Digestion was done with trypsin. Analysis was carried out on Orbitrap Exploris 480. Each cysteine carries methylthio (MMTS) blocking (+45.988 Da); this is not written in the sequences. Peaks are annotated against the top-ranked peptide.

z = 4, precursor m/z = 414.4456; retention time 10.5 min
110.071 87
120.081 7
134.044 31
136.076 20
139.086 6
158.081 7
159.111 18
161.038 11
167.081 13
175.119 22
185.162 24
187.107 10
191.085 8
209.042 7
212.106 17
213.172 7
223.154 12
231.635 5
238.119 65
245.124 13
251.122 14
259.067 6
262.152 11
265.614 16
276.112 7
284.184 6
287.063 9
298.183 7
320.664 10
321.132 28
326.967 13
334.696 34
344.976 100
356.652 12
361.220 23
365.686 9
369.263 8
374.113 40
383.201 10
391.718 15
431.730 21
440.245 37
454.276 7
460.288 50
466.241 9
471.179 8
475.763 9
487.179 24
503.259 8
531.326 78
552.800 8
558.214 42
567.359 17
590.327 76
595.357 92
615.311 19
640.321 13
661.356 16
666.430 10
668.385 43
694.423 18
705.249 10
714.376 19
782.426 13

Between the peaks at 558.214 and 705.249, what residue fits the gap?
gap=147.035; residue=methionine (M) with oxidation; residue mass=147.035

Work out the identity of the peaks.
175.119: y1
262.152: y2
361.220: y3
460.288: y4
531.326: y5
668.385: y6
334.696: y6++
782.426: y7
391.718: y7++
440.245: y8++
475.763: y9++
487.179: b4
558.214: b5
705.249: b6
245.124: y2-NH3
383.201: y7-NH3++
431.730: y8-NH3++
209.042: a2
110.071: imm(H)

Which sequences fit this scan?
SCHLAM(+15.99)APNHAVVSR
Estimated confidence: 99%